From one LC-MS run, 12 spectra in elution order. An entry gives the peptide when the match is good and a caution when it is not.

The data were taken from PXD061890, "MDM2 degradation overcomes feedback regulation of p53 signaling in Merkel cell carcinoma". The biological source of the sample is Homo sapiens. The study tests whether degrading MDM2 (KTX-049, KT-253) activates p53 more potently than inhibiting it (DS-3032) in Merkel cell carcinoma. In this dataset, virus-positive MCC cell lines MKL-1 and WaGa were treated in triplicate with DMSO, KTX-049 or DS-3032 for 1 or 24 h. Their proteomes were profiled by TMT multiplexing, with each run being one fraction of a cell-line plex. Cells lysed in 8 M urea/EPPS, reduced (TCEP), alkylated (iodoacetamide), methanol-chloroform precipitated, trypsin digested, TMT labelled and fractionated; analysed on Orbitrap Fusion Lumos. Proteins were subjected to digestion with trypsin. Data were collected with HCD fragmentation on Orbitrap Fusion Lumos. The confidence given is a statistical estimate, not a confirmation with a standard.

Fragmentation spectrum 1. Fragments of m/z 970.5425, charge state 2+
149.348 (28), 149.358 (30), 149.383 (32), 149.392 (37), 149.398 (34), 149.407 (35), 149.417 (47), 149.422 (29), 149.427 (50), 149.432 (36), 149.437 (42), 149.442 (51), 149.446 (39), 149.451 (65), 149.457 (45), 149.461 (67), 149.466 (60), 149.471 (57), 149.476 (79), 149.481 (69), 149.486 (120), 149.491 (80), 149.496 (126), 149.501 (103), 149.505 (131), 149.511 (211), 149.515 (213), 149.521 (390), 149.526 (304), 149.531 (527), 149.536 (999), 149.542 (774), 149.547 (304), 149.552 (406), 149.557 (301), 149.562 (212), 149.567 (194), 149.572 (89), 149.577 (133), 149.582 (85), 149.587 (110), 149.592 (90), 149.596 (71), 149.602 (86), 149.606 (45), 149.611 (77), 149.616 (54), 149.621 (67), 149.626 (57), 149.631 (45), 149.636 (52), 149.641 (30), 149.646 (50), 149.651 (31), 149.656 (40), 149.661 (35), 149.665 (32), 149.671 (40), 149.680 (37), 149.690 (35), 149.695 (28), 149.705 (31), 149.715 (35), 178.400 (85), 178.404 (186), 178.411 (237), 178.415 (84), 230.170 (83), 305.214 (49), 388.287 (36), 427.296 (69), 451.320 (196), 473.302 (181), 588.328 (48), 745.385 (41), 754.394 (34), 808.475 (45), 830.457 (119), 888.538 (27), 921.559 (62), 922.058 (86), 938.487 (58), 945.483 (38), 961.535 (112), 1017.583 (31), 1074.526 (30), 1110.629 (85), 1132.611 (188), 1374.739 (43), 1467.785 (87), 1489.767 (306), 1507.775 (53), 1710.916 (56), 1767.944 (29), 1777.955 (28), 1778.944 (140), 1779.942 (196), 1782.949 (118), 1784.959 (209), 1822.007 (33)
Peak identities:
b7	1489.767
y1	451.320
y4	830.457
prec-H2O++	961.535
b4	1110.629
whole tag	305.214
y2	588.328
b7++	745.385
y5	945.483
y6	1074.526
Candidate sequences:
1. (+304.21)-K(+304.21)EEDLEDK(+304.21) plus a sodium ion in place of a proton (+21.982 Da), site not determined [0.40]
Measured neutral mass: 1939.070 Da

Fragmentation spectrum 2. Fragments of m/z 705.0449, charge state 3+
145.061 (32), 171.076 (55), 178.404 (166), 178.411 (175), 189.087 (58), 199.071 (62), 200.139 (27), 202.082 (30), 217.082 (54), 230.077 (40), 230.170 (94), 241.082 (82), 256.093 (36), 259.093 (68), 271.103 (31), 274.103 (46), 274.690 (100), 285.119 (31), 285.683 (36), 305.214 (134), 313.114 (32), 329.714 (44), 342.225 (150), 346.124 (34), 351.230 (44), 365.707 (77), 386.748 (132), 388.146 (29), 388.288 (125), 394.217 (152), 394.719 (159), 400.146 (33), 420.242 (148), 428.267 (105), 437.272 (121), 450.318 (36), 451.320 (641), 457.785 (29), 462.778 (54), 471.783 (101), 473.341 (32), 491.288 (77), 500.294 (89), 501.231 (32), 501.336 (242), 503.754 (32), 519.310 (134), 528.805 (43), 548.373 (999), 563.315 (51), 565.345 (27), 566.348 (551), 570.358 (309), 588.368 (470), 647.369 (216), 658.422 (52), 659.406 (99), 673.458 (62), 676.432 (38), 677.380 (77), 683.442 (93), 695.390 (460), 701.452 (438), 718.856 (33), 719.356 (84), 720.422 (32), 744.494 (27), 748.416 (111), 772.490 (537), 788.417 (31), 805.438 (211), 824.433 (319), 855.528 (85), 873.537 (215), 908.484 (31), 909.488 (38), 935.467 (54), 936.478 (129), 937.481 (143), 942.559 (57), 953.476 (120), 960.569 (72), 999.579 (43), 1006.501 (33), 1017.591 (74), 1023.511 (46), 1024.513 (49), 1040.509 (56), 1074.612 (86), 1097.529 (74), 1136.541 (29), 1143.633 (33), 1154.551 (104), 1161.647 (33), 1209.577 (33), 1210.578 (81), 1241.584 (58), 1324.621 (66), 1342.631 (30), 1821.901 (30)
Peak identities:
y2	548.373
y1	451.320
y4-NH3	772.490
b3	647.369
b5	805.438
b1	420.242
b6 isotope	937.481
b2	519.310
whole tag	305.214
y4-NH3++	386.748
b6	936.478
b4	748.416
y2++	274.690
y3-NH3	659.406
b9 isotope	1210.578
y3-H2O	658.422
b7 isotope	1024.513
internal-SAD	274.103
b7	1023.511
y3	676.432
a6 isotope	909.488
internal-SAD-H2O	256.093
b9	1209.577
a4	720.422
a6	908.484
b5-NH3	788.417
internal-SADN	388.146
Candidate sequences:
1. (+304.21)-DVQTGMSADNLQPK(+304.21) selected as M+1 [0.65]
2. (+304.21)-DVQTGMSADN(+0.98)LQPK(+304.21) [0.35]
Measured neutral mass: 2112.113 Da (M+1 peak)

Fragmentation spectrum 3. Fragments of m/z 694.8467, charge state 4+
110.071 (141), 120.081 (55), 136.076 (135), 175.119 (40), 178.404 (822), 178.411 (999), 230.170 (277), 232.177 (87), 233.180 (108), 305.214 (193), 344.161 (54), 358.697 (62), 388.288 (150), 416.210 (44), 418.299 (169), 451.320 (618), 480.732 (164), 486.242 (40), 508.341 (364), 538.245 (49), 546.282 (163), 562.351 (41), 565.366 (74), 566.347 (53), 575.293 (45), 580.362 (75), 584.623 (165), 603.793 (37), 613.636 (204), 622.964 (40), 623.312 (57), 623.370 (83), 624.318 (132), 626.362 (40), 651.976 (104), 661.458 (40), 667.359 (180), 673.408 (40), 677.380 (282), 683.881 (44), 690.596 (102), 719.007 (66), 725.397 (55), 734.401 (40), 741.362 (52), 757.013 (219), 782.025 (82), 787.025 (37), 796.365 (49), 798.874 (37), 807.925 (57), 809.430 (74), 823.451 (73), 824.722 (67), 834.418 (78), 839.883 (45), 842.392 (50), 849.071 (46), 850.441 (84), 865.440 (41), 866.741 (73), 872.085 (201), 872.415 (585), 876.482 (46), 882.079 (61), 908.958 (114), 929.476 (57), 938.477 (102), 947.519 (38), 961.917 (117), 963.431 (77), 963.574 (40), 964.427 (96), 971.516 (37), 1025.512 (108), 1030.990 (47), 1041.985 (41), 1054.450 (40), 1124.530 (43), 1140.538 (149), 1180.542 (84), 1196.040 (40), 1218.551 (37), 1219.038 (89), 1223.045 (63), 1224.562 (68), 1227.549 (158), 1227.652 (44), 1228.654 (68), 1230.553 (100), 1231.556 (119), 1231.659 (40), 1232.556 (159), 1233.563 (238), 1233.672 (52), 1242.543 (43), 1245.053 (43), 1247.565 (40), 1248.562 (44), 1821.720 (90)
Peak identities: no ion series assigned
Candidate sequences: no confident match
Measured neutral mass: 2775.358 Da

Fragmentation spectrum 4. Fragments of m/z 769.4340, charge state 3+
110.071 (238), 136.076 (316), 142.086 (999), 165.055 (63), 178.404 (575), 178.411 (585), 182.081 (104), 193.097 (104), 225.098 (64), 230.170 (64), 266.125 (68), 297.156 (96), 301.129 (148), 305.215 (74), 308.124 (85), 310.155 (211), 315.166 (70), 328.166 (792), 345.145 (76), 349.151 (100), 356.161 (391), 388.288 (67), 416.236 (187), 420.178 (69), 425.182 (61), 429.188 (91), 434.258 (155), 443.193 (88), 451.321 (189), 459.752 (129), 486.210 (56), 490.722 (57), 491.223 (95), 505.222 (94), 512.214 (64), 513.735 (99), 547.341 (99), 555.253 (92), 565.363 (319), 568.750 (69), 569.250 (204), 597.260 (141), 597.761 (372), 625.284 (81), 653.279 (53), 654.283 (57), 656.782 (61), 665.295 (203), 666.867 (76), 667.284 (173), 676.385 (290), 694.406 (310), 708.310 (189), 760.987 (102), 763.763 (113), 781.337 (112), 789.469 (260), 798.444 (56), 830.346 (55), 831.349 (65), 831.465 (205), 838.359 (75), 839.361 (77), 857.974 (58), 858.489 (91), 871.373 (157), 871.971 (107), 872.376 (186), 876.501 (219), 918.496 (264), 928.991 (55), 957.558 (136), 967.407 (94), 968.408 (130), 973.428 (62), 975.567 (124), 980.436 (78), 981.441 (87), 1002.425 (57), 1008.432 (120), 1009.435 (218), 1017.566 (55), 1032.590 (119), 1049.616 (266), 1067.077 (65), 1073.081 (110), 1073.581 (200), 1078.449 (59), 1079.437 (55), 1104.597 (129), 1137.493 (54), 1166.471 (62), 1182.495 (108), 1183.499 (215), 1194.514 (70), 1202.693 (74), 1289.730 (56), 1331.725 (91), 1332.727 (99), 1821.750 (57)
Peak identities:
y2	565.363
y3	694.406
b3	676.385
y5	918.496
b4	789.469
Imm-H	110.071
b5	876.501
y4	831.465
y1	451.321
y4++	416.236
b1	434.258
b6-H2O	957.558
y5++	459.752
y7	1104.597
b6	975.567
b7	1032.590
prec-NH3+++	763.763
y13-NH3++	871.971
y9 isotope	1332.727
b2	547.341
internal-GK(+42.01)S-H2O	297.156
y9	1331.725
b5-H2O	858.489
b8	1202.693
whole tag	305.215
internal-GK(+42.01)S	315.166
b9	1289.730
y6	1017.566
Candidate sequences:
1. (+304.21)-ELEISVGK(+42.01)SVSHENK(+304.21) [0.90]
Error: +1.2 ppm; Bond coverage: 14 of 14; Measured neutral mass: 2305.280 Da

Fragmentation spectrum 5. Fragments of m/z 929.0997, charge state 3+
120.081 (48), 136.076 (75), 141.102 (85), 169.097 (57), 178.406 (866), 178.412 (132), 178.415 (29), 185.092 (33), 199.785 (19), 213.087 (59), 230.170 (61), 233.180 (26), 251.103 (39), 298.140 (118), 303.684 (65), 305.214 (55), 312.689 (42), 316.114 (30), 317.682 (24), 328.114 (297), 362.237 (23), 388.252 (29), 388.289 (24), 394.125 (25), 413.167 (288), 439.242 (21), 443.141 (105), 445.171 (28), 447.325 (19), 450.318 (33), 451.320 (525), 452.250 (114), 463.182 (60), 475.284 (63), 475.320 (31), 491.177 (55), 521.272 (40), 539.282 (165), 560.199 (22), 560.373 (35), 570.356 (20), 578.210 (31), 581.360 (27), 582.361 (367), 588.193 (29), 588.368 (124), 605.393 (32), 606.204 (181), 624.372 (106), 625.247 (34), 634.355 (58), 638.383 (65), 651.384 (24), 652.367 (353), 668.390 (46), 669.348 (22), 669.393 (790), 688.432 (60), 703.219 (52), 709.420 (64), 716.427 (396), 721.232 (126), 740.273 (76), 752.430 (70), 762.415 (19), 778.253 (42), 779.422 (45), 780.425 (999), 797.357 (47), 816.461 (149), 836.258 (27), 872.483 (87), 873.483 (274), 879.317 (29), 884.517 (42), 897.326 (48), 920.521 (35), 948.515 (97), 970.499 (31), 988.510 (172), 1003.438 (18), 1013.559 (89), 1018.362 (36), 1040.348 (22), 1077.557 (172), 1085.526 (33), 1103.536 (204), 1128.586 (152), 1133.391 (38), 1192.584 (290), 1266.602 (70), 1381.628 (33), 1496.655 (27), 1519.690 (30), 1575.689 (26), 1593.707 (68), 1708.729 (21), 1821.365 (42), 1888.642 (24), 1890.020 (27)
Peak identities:
b4	780.425
y3	669.393
y1	451.320
b4-CH4SO	716.427
y2	582.361
b3	652.367
internal-DPD	328.114
b8	1192.584
internal-PAED	413.167
y5	873.483
y7	1103.536
internal-PDDYD	606.204
y6	988.510
b7	1077.557
b2	539.282
b8-CH4SO	1128.586
y4	816.461
internal-PDDYDD	721.232
b3-CH4SO	588.368
internal-PAE	298.140
b1	452.250
a3	624.372
internal-DPDD	443.141
b6	948.515
b7-CH4SO	1013.559
internal-PA-CO	141.102
Imm-Y	136.076
a4	752.430
y8	1266.602
y11	1593.707
b2-CH4SO	475.284
internal-DP	213.087
b3-H2O	634.355
internal-PA	169.097
whole tag	305.214
internal-PDDY	491.177
Imm-F	120.081
y11++	797.357
b6-CH4SO	884.517
b2-H2O	521.272
a6	920.521
internal-PAEDPD	625.247
y9	1381.628
y7-H2O	1085.526
internal-DP-CO	185.092
y6-H2O	970.499
b11	1519.690
internal-AED	316.114
y10	1496.655
y11-H2O	1575.689
internal-DDY	394.125
y3-H2O	651.384
y12	1708.729
b4-H2O	762.415
y15++	1003.438
Candidate sequences:
1. (+304.21)-M(+15.99)SIQPAEDPDDYDDGFSMK(+304.21) [0.99]
Error: +0.6 ppm; Bond coverage: 17 of 18; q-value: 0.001; Measured neutral mass: 2784.277 Da

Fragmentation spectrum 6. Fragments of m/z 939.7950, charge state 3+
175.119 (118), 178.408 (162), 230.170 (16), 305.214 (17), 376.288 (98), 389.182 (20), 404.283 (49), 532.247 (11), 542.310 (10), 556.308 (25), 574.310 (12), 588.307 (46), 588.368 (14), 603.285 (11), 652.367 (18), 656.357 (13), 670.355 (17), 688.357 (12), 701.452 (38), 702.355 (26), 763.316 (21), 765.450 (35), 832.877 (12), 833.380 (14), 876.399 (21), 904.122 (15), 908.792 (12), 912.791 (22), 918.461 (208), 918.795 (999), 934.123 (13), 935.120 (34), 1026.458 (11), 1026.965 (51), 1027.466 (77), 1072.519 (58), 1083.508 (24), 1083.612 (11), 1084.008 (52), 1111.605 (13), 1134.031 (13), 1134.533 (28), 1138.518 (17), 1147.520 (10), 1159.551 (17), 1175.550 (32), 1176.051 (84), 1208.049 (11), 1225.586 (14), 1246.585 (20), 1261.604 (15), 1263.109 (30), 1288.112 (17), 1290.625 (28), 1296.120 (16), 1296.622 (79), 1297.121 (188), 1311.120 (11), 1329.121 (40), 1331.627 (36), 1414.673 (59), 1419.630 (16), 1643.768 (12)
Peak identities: no ion series assigned
Candidate sequences: no confident match
Measured neutral mass: 2816.363 Da

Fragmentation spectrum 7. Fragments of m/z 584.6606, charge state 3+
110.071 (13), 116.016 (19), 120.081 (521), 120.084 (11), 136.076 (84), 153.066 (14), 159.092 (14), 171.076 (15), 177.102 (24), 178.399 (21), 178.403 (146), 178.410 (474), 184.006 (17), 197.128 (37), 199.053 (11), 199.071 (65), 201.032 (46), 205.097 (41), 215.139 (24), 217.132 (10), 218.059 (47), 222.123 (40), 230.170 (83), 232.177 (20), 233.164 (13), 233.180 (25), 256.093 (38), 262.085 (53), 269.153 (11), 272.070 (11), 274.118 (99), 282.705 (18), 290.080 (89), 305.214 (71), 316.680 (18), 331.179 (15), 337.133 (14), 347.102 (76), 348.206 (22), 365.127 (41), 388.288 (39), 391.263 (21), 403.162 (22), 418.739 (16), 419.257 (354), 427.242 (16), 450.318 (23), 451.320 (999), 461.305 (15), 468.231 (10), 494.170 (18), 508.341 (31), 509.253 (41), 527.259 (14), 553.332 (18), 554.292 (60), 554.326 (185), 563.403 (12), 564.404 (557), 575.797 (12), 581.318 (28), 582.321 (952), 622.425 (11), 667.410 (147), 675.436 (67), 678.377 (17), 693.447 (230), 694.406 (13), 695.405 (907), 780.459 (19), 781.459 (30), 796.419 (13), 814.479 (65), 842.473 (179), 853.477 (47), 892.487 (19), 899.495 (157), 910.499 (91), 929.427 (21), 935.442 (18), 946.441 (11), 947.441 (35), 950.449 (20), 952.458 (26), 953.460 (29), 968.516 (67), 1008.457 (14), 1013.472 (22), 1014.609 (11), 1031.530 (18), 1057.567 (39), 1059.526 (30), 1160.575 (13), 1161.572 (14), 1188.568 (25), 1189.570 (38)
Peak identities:
y1	451.320
b2	582.321
b3	695.405
y2	564.404
Imm-F	120.081
b1	419.257
y3	693.447
a2	554.326
b4	842.473
b5	899.495
a3	667.410
y5	910.499
internal-C(+57.02)E	290.080
Imm-Y	136.076
internal-GC(+57.02)E	347.102
whole tag	305.214
y3-H2O	675.436
a4	814.479
internal-C(+57.02)E-CO	262.085
y4	853.477
internal-GC(+57.02)	218.059
internal-FGC(+57.02)	365.127
internal-FG	205.097
y6	1057.567
b6	1059.526
b7	1188.568
internal-FG-CO	177.102
internal-C(+57.02)EL	403.162
a1	391.263
y5-H2O	892.487
a6	1031.530
y2++	282.705
internal-FGC(+57.02)E	494.170
b3-NH3	678.377
y4++	427.242
a7 isotope	1161.572
a7	1160.575
internal-C(+57.02)E-H2O	272.070
Candidate sequences:
1. (+304.21)-NYLFGC(+57.02)ELK(+304.21) [0.99]
Error: +1.5 ppm; Bond coverage: 8 of 8; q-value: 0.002; Measured neutral mass: 1750.960 Da

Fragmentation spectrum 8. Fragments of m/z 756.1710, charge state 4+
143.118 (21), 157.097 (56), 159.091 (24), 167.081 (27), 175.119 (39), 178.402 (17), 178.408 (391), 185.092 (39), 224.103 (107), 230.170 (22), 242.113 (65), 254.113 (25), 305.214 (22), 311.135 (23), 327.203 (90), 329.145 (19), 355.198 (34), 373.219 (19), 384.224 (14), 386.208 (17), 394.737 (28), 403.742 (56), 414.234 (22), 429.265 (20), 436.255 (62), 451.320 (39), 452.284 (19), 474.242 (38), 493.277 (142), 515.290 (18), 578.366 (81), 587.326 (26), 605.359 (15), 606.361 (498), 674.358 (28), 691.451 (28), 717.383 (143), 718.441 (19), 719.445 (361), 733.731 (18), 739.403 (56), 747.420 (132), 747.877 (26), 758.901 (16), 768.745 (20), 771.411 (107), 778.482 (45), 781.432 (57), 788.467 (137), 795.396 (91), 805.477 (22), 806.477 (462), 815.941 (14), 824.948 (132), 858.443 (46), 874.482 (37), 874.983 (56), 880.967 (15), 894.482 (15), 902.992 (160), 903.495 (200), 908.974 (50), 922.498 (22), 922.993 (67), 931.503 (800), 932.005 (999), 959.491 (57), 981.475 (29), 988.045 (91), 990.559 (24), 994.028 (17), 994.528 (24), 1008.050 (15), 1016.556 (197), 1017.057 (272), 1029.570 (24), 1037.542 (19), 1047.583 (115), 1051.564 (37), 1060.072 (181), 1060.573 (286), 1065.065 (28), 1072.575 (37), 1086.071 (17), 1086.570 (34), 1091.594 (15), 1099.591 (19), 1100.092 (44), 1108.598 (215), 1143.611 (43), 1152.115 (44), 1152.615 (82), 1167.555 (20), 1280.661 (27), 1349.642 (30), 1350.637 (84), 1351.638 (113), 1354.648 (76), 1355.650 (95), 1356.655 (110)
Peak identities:
y19++ isotope	932.005
y19++	931.503
b3	606.361
b5	806.477
b4	719.445
y22++ isotope	1060.573
y21++ isotope	1017.057
y23++	1108.598
y18++ isotope	903.495
y21++	1016.556
y22++	1060.072
y18++	902.992
b2	493.277
b5-H2O	788.467
y16++	824.948
b8	1047.583
y8	771.411
internal-PSG-H2O	224.103
y20++	988.045
internal-IGGV	327.203
y24++ isotope	1152.615
a3	578.366
y19-NH3++	922.993
internal-PSG	242.113
b1	436.255
y10	959.491
y15++	781.432
y23+++	739.403
internal-GV	157.097
y17++ isotope	874.983
y9	858.443
a5	778.482
y24++	1152.115
y23-NH3++	1100.092
y12	1143.611
internal-SP	185.092
y1	175.119
y5	474.242
y11	1072.575
y22-NH3++	1051.564
y17++	874.482
internal-PSGI	355.198
a4	691.451
y7	674.358
internal-SP-H2O	167.081
y13	1280.661
y6	587.326
b8-H2O	1029.570
b7	990.559
y19-H2O++	922.498
whole tag	305.214
internal-SPSG	329.145
y23-H2O++	1099.591
y8++	386.208
y21-NH3++	1008.050
y18-NH3++	894.482
y16-H2O++	815.941
Candidate sequences:
1. (+304.21)-MGLLSPSGIGGVSPR(+28.03)HALTSPSLGGQGR [0.85]
Error: +1.2 ppm; Bond coverage: 23 of 27; Measured neutral mass: 3020.655 Da

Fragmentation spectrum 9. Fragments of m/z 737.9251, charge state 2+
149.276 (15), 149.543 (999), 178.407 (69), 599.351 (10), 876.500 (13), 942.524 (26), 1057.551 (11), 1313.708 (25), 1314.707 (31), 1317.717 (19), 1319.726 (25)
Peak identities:
y8	942.524
b5	876.500
y9	1057.551
y5	599.351
Candidate sequences:
1. (+304.21)-IDTIEIIT(-18.01)DR [0.25]
2. (+304.21)-IDTIEIITD(-18.01)R [0.15]
Measured neutral mass: 1473.836 Da

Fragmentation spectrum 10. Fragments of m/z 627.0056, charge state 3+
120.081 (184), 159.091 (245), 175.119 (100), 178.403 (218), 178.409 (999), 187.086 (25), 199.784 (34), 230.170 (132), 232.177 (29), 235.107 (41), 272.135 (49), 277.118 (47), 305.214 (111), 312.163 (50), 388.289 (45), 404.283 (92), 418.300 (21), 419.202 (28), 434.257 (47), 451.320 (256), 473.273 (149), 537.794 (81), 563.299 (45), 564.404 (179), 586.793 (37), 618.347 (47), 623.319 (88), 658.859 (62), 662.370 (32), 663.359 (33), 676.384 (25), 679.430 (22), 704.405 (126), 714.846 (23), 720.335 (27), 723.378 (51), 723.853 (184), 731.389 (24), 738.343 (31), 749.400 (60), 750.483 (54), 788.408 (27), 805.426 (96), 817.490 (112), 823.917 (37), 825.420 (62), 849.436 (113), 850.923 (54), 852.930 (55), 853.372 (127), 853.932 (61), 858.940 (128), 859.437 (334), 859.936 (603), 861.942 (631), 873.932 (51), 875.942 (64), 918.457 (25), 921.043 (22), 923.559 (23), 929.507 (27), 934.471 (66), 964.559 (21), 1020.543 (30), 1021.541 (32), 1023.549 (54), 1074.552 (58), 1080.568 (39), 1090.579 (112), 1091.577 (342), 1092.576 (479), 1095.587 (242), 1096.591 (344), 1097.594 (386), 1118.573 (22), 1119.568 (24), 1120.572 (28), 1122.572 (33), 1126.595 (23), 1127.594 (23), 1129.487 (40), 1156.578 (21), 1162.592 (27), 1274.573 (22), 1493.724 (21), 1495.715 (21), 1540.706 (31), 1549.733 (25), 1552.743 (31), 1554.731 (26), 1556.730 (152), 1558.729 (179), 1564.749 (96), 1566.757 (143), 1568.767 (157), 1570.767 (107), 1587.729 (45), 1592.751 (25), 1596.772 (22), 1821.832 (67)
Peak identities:
y1	451.320
whole tag	305.214
b4	805.426
y6++	537.794
y8++	658.859
y9++	723.378
b1	434.257
b2	563.299
b3	676.384
y5	923.559
y3	679.430
Candidate sequences:
1. (+304.21)-EELEEMLVEK(+304.21), carrying a sodium ion in place of a proton (+21.982 Da) at an undetermined site [0.40]
Measured neutral mass: 1877.995 Da

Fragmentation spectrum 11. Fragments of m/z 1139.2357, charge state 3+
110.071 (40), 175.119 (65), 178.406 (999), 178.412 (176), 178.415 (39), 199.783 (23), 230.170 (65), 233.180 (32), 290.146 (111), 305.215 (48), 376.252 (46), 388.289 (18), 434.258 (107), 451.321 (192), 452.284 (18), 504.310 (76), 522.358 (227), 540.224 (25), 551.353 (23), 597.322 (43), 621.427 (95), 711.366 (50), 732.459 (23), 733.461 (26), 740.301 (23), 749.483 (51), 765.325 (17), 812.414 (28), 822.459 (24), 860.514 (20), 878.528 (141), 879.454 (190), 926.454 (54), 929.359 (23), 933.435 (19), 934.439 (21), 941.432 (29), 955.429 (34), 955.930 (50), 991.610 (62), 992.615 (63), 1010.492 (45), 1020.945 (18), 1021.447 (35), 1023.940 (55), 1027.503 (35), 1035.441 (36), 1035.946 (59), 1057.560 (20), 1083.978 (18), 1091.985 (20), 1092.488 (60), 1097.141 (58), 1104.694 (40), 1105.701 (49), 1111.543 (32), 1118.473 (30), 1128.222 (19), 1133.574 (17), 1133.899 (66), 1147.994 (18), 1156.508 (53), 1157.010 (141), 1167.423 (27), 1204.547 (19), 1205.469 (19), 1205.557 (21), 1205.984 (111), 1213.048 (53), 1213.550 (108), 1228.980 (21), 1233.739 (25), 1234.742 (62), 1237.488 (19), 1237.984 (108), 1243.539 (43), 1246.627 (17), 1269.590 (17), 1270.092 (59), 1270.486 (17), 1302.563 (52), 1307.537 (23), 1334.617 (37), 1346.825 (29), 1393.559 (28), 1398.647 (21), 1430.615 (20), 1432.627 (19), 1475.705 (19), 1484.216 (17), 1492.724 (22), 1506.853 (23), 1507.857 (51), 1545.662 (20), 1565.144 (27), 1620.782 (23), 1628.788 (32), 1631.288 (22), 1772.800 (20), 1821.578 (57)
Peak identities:
y2	522.358
y1	451.321
b16++ isotope	1157.010
y5	878.528
b17++ isotope	1213.550
b1	434.258
y3	621.427
y6 isotope	992.615
y6	991.610
b14++ isotope	1035.946
b5	926.454
b16++	1156.508
b17++	1213.048
b8	1302.563
y4	749.483
b3	711.366
b13++ isotope	955.930
y7 isotope	1105.701
whole tag	305.215
b2	597.322
Imm-H	110.071
y7	1104.694
b14++	1035.441
b6	1027.503
b13++	955.429
y9	1346.825
b4	812.414
y8	1233.739
internal-HC(+57.02)LE	540.224
y11++	822.459
y10	1506.853
y4-NH3	732.459
b9	1430.615
y5-H2O	860.514
y15++	1057.560
b10	1545.662
b15++	1091.985
b16-NH3++	1147.994
b18++	1269.590
Candidate sequences:
1. (+304.21)-EYNTNTC(+57.02)DQN(+0.98)LNHC(+57.02)LELIEQVAK(+304.21) [0.70]
2. (+304.21)-EYNTNTC(+57.02)DQNLN(+0.98)HC(+57.02)LELIEQVAK(+304.21) [0.25]
Measured neutral mass: 3414.685 Da

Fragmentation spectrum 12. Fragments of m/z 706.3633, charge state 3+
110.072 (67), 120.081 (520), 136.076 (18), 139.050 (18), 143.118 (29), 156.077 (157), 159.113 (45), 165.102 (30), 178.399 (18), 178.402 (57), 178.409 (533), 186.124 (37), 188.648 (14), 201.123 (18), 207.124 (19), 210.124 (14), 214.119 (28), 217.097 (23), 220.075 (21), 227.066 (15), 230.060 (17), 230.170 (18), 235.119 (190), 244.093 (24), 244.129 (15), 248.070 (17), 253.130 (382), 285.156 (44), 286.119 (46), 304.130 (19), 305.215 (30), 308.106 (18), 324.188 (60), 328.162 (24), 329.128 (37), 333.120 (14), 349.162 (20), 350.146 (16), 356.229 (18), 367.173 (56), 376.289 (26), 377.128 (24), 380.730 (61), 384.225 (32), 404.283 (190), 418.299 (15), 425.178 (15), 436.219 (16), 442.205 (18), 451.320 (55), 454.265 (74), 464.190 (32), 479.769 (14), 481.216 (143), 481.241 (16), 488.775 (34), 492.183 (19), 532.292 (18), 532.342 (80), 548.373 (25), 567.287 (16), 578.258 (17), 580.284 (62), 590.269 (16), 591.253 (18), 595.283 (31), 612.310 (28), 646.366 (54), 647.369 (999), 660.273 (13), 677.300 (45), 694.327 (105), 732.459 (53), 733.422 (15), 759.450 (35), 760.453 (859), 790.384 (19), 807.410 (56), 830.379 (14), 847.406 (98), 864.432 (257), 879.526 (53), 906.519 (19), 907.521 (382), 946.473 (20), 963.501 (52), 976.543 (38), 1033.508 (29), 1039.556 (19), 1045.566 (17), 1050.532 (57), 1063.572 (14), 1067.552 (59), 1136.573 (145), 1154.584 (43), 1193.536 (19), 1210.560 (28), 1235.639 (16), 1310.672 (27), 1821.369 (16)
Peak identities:
b3	647.369
b4	760.453
Imm-F	120.081
b5	907.521
y2	253.130
y8	864.432
y2-H2O	235.119
b1	404.283
y1	156.077
b7-H2O	1136.573
y4	481.216
y6	694.327
y8-NH3	847.406
b2	532.342
Imm-H	110.072
y5	580.284
b6	1067.552
y10	1050.532
y7	807.410
y3	367.173
a4	732.459
a5	879.526
y9	963.501
y6-NH3	677.300
internal-GLN	285.156
b7	1154.584
internal-NV-CO	186.124
y4-NH3	464.190
internal-VGLN	384.225
whole tag	305.215
y10-NH3	1033.508
y11	1210.560
internal-NV	214.119
b9	1310.672
a1	376.289
internal-NVN	328.162
internal-QD	244.093
internal-C(+57.02)S-CO	220.075
y9-NH3	946.473
y3-H2O	349.162
a6	1039.556
y7-NH3	790.384
y11-NH3	1193.536
internal-NVNN	442.205
internal-FC(+57.02)	308.106
internal-C(+57.02)S-H2O	230.060
internal-C(+57.02)S	248.070
b8-H2O	1235.639
y3-NH3	350.146
internal-SVG	244.129
Candidate sequences:
1. (+304.21)-VQDLFC(+57.02)SVGLNVNNPH [0.99]
Error: -0.7 ppm; Bond coverage: 15 of 15; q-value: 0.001; Measured neutral mass: 2116.068 Da